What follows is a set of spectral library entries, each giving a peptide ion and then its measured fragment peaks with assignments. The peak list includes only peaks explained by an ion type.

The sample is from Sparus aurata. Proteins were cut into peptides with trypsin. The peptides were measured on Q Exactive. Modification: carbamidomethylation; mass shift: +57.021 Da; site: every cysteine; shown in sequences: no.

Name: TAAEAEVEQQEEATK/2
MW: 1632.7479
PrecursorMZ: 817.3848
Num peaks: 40
129.102 18 y1-H2O
130.086 12 y1-NH3
143.081 8 internal AA
145.096 53 a2
147.112 20 y1
155.081 9 b2-H2O
173.091 100 b2
183.075 7 internal AE-H2O
201.086 59 internal AE
226.117 8 b3-H2O
240.097 8 internal EQ-H2O
244.128 52 b3
248.159 15 y2
258.107 8 internal EQ
272.122 38 internal AAE
300.154 7 internal AEV
319.196 20 y3
330.127 8 internal EAE
345.175 8 a4
355.159 24 b4-H2O
373.169 31 b4
401.164 13 internal AEAE
426.196 14 b5-H2O
444.206 13 b5
448.237 22 y4
555.238 15 b6-H2O
573.247 16 b6
577.280 17 y5
672.317 7 b7
688.313 7 y6-NH3
705.336 18 y6
833.395 29 y7
944.429 9 y8-H2O
962.437 77 y8
1061.505 56 y9
1172.534 11 y10-H2O
1190.548 50 y10
1261.586 51 y11
1390.628 18 y12
1461.651 12 y13
Confidence: near certain

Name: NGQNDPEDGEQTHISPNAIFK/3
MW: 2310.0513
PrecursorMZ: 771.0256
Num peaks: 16
172.071 31 b2
283.102 22 b3-NH3
294.179 40 y2
300.129 20 b3
342.127 21 internal DPE
529.198 14 b5
689.395 20 y6
721.372 26 y13++
776.426 46 y7
778.885 16 y14++
779.383 18 y14++ 13C
882.924 13 y16-H2O++
889.508 19 y8
891.930 100 y16++
1006.463 15 y18++
1026.565 14 y9
Confidence: near certain

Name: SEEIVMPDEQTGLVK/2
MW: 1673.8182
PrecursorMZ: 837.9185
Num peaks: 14
129.102 28 y1-H2O
130.086 14 y1-NH3
147.112 24 y1
189.086 19 a2
217.081 57 b2
346.122 84 b3
431.212 9 a4
441.197 9 b4-H2O
459.206 43 b4
558.273 14 b5
774.436 9 y7
986.509 100 y9
1117.551 55 y10
1216.615 29 y11
Confidence: near certain

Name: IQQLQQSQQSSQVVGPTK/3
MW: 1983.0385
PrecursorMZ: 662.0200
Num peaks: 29
147.112 22 y1
198.087 14 internal QS-H2O
214.154 8 a2
216.097 31 internal QS
225.122 19 b2-NH3
242.149 67 b2
257.123 20 internal QQ
326.145 10 internal QQS-H2O
328.185 20 y3-NH3
344.157 12 internal QQS
345.212 27 y3
353.180 21 b3-NH3
370.207 74 b3
384.222 9 y4-H2O
402.233 100 y4
483.290 31 b4
498.265 10 internal QQLQ
501.301 51 y5
506.773 8 y10-H2O++
600.369 29 y6
611.349 17 b5
711.401 8 y7-NH3
728.427 13 y7
739.409 9 b6
815.458 33 y8
902.490 59 y9
1013.524 20 y10-NH3
1030.548 27 y10
1245.639 8 y12
Confidence: near certain